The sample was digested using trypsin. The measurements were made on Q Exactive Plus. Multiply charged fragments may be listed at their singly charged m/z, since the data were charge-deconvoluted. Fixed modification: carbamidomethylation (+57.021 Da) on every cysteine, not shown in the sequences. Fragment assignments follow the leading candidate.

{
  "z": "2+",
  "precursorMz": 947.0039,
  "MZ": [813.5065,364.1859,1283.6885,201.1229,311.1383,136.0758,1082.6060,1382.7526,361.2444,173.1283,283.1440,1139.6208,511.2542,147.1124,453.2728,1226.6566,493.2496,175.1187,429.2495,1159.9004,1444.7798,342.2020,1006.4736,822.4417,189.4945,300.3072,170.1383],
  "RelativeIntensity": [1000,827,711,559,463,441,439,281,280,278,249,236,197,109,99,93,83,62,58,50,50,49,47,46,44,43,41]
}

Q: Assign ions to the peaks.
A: y1 +K = 147.1124 | y3 +TL = 361.2444 | y7 = 813.5065 | y10 +PGD = 1082.6060 | y11 +G = 1139.6208 | y12 +S = 1226.6566 | y13 +G = 1283.6885 | y14 +V = 1382.7526 | b2 +TV = 201.1229 | b3 +Y = 364.1859 | b4 +F = 511.2542 | a2 = 173.1283 | internal YF-CO = 283.1440 | internal YF = 311.1383 | internal PELI = 453.2728 | imm(Y) = 136.0758

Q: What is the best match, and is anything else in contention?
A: TVYFVGSGPGDPELITLK (prob. 0.99)

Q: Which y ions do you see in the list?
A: y1, y3, y7, y10, y11, y12, y13 and y14.

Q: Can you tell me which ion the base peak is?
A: What appears at m/z 813.5065 is y7, namely the last 7 residues (PELITLK), charge 1+.

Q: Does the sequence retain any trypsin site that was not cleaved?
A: No missed cleavages.